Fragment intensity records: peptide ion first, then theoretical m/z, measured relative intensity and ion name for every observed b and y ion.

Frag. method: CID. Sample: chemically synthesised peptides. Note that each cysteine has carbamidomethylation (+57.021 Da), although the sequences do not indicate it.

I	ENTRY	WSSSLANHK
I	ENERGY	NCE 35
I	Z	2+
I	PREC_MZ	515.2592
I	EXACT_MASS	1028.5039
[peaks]
147.11=10[y_1] 235.13=4[y_4++] 274.12=207[b_2] 284.17=87[y_2] 291.67=4[y_5++] 335.19=11[y_6++]
378.70=223[y_7++] 398.21=117[y_3] 422.22=126[y_8++] 442.21=24[b_8++] 448.18=28[b_4] 469.25=293[y_4]
561.27=47[b_5] 582.34=143[y_5] 632.30=29[b_6] 669.37=235[y_6] 746.35=16[b_7] 756.40=999[y_7]
843.43=331[y_8] 883.41=118[b_8]

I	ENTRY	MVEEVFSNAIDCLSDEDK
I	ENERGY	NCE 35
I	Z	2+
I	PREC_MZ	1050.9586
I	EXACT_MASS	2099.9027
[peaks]
360.16=19[b_3] 391.18=30[y_3] 489.20=88[b_4] 506.21=98[y_4] 588.27=155[b_5] 593.24=282[y_5]
683.79=1[y_12++] 706.33=118[y_6] 735.34=128[b_6] 757.33=7[y_13++] 806.86=12[y_14++] 822.37=91[b_7]
866.36=278[y_7] 871.38=12[y_15++] 935.90=136[y_16++] 936.41=136[b_8] 981.38=999[y_8] 985.44=16[y_17++]
1007.45=278[b_9] 1094.47=441[y_9] 1120.53=359[b_10] 1165.50=346[y_10] 1235.56=130[b_11] 1279.55=366[y_11]
1366.58=644[y_12] 1395.59=71[b_12] 1508.68=203[b_13] 1513.65=728[y_13] 1595.71=108[b_14] 1612.72=130[y_14]
1710.73=63[b_15] 1741.76=65[y_15] 1839.78=63[b_16] 1870.80=16[y_16] 1954.80=48[b_17]

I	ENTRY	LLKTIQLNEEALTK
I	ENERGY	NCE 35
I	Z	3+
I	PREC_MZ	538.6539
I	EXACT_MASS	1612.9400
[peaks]
147.11=1[y_1] 181.13=1[y_3++] 216.64=4[y_4++] 227.18=153[b_2] 248.16=50[y_2] 281.17=2[y_5++]
285.20=4[b_5++] 345.69=7[y_6++] 349.23=128[b_6++] 355.27=29[b_3] 361.24=35[y_3] 402.71=112[y_7++]
405.78=104[b_7++] 432.28=85[y_4] 456.32=37[b_4] 459.25=135[y_8++] 462.80=95[b_8++] 523.28=96[y_9++]
527.32=256[b_9++] 561.32=177[y_5] 569.40=82[b_5] 579.82=14[y_10++] 591.84=20[b_10++] 627.36=23[b_11++]
630.35=40[y_11++] 683.90=23[b_12++] 690.37=240[y_6] 694.39=999[y_12++] 697.46=190[b_6] 734.42=29[b_13++]
750.94=174[y_13++] 804.41=300[y_7] 810.54=88[b_7] 917.49=129[y_8] 924.59=17[b_8] 1045.55=4[y_9]
1259.68=2[y_11]

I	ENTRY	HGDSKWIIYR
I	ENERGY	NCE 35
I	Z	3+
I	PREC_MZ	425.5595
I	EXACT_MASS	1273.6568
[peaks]
175.12=52[y_1] 195.09=79[b_2] 199.08=53[b_4++] 226.14=11[y_3++] 263.12=70[b_5++] 282.68=280[y_4++]
310.11=618[b_3] 338.18=253[y_2] 356.16=522[b_6++] 375.72=355[y_5++] 397.15=228[b_4] 412.71=419[b_7++]
439.77=21[y_6++] 451.27=923[y_3] 469.25=88[b_8++] 483.28=773[y_7++] 525.24=687[b_5] 540.80=60[y_8++]
550.78=59[b_9++] 564.35=999[y_4] 569.31=300[y_9++] 711.32=21[b_6] 750.43=371[y_5] 824.40=6[b_7]

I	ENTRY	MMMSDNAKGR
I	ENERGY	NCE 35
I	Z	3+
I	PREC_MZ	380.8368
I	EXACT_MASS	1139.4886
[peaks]
175.12=1[y_1] 216.14=1[y_4++] 232.14=4[y_2] 263.09=104[b_2] 273.16=15[y_5++] 330.67=9[y_6++]
360.24=7[y_3] 374.19=85[y_7++] 394.13=7[b_3] 431.27=20[y_4] 439.71=999[y_8++] 455.18=1[b_8++]
481.16=6[b_4] 505.23=500[y_9++] 545.32=3[y_5] 596.19=2[b_5] 660.34=1[y_6] 710.23=1[b_6]
747.37=4[y_7] 781.27=1[b_7] 878.41=1[y_8]

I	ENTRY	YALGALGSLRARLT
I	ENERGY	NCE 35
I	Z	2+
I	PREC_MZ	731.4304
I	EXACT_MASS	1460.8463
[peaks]
233.15=19[y_2] 235.11=80[b_2] 348.19=20[b_3] 389.25=32[y_3] 405.21=40[b_4] 408.76=6[y_7++]
437.27=20[y_8++] 460.29=115[y_4] 476.25=114[b_5] 493.81=31[y_9++] 529.33=29[y_10++] 537.31=15[b_11++]
557.84=115[y_11++] 589.33=58[b_6] 614.38=208[y_12++] 615.36=999[b_12++] 646.36=18[b_7] 649.90=69[y_13++]
671.90=305[b_13++] 733.39=3[b_8] 816.51=19[y_7] 846.47=6[b_9] 873.53=89[y_8] 986.61=62[y_9]
1002.57=138[b_10] 1057.65=17[y_10] 1073.61=47[b_11] 1114.67=31[y_11] 1227.75=16[y_12] 1229.71=11[b_12]
1342.80=2[b_13]

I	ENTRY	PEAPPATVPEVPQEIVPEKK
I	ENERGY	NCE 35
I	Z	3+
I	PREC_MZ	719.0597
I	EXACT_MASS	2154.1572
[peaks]
227.10=117[b_2] 251.16=11[y_4++] 275.21=29[y_2] 298.14=182[b_3] 357.23=31[y_6++] 395.19=46[b_4]
404.25=33[y_3] 485.78=14[y_8++] 492.25=19[b_5] 501.30=156[y_4] 534.31=283[y_9++] 563.28=70[b_6]
583.84=198[y_10++] 600.37=65[y_5] 648.36=190[y_11++] 664.33=106[b_7] 696.89=734[y_12++] 713.46=5[y_6]
746.42=92[y_13++] 763.40=283[b_8] 796.95=62[y_14++] 832.47=51[y_15++] 842.50=88[y_7] 880.99=188[y_16++]
929.52=999[y_17++] 965.04=944[y_18++] 970.56=63[y_8] 989.49=109[b_10] 1005.03=159[b_19++] 1067.61=203[y_9]
1088.56=220[b_11] 1166.68=56[y_10] 1185.61=25[b_12] 1295.72=6[y_11] 1392.77=87[y_12] 1442.72=4[b_14]
1654.87=11[b_16]

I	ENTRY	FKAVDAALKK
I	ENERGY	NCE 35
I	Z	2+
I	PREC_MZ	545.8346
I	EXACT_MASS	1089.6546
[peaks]
275.21=43[y_2] 276.17=195[b_2] 281.16=5[b_5++] 323.20=5[y_6++] 347.21=79[b_3] 352.19=4[b_7++]
388.29=26[y_3] 408.25=52[y_8++] 446.28=106[b_4] 459.33=55[y_4] 472.30=185[y_9++] 472.78=185[b_9++]
530.37=391[y_5] 561.30=144[b_5] 632.34=32[b_6] 645.39=221[y_6] 703.38=42[b_7] 744.46=229[y_7]
815.50=999[y_8] 816.46=421[b_8] 943.59=56[y_9] 944.56=205[b_9]

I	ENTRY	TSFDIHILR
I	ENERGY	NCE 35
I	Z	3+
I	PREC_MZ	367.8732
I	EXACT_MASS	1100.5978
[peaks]
175.12=17[y_1] 189.09=195[b_2] 201.15=11[y_3++] 269.68=25[y_4++] 288.20=24[y_2] 326.22=568[y_5++]
336.16=24[b_3] 351.17=36[b_6++] 383.73=64[y_6++] 401.29=41[y_3] 451.18=113[b_4] 457.27=999[y_7++]
464.25=4[b_8++] 500.78=286[y_8++] 538.35=12[y_4] 564.27=4[b_5] 651.43=6[y_5] 701.33=2[b_6]
766.46=3[y_6]

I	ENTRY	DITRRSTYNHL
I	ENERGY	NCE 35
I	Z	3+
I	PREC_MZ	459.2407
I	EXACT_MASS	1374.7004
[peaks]
132.10=19[y_1] 229.12=15[b_2] 243.64=4[b_4++] 269.16=34[y_2] 321.69=47[b_5++] 324.16=2[y_5++]
330.17=15[b_3] 365.20=14[b_6++] 383.20=48[y_3] 415.73=903[b_7++] 445.73=18[y_7++] 486.27=11[b_4]
497.26=65[b_8++] 523.78=12[y_8++] 546.27=65[y_4] 554.28=878[b_9++] 574.30=22[y_9++] 622.81=999[b_10++]
630.84=4[y_10++] 642.37=4[b_5] 647.31=8[y_5] 734.35=11[y_6] 830.45=1[b_7] 890.45=2[y_7]
1046.55=1[y_8]

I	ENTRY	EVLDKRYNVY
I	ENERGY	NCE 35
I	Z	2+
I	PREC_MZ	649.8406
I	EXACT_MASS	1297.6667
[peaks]
182.08=4[y_1] 229.12=263[b_2] 281.15=72[y_2] 293.17=47[b_5++] 342.20=36[b_3] 371.22=16[b_6++]
395.19=23[y_3] 421.73=565[y_6++] 452.75=35[b_7++] 457.23=154[b_4] 479.24=132[y_7++] 509.77=128[b_8++]
535.79=623[y_8++] 558.26=80[y_4] 559.30=999[b_9++] 585.32=399[y_9++] 585.32=399[b_5] 714.36=323[y_5]
741.43=123[b_6] 842.45=928[y_6] 904.49=99[b_7] 957.48=382[y_7] 1018.53=59[b_8] 1070.56=294[y_8]
1117.60=24[b_9]

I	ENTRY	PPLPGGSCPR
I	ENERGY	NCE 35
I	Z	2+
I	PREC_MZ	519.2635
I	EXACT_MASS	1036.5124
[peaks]
175.12=9[y_1] 195.11=32[b_2] 272.17=12[y_2] 288.63=2[y_5++] 308.20=236[b_3] 317.14=3[y_6++]
365.67=480[y_7++] 405.25=24[b_4] 422.21=90[y_8++] 432.20=9[y_3] 462.27=13[b_5] 470.74=43[y_9++]
576.26=28[y_5] 606.32=5[b_7] 633.28=79[y_6] 730.33=999[y_7] 766.36=39[b_8] 843.41=116[y_8]
863.41=6[b_9] 940.47=107[y_9]

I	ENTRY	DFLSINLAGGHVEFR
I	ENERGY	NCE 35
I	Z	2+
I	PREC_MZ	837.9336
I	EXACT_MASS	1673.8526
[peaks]
263.10=76[b_2] 322.19=160[y_2] 376.19=64[b_3] 401.20=17[y_7++] 436.72=16[y_8++] 451.23=121[y_3]
463.22=103[b_4] 493.26=26[y_9++] 550.29=117[y_10++] 550.30=117[y_4] 563.29=66[b_11++] 576.30=50[b_5]
606.83=70[y_11++] 650.34=343[y_12++] 677.34=7[b_13++] 687.36=112[y_5] 690.35=62[b_6] 744.38=198[y_6]
801.40=698[y_7] 803.43=211[b_7] 872.44=765[y_8] 874.47=110[b_8] 931.49=36[b_9] 985.52=318[y_9]
988.51=26[b_10] 1099.56=999[y_10] 1125.57=112[b_11] 1212.65=153[y_11] 1224.64=148[b_12] 1299.68=135[y_12]
1353.68=171[b_13] 1412.76=22[y_13] 1500.75=69[b_14]

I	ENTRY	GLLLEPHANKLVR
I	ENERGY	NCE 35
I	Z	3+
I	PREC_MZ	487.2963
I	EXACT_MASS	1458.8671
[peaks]
171.11=77[b_2] 175.12=9[y_1] 194.14=1[y_3++] 258.19=2[y_4++] 274.19=3[y_2] 284.20=110[b_3]
315.21=12[y_5++] 350.73=7[y_6++] 380.72=11[b_7++] 387.27=7[y_3] 397.28=56[b_4] 416.24=14[b_8++]
419.26=18[y_7++] 467.78=260[y_8++] 473.26=51[b_9++] 515.37=8[y_4] 526.32=35[b_5] 532.30=301[y_9++]
537.31=6[b_10++] 588.85=897[y_10++] 623.38=5[b_6] 629.41=6[y_5] 645.39=999[y_11++] 700.45=2[y_6]
760.44=10[b_7] 831.47=6[b_8] 837.51=1[y_7] 934.56=1[y_8] 945.52=1[b_9] 1063.60=1[y_9]
1186.69=1[b_11]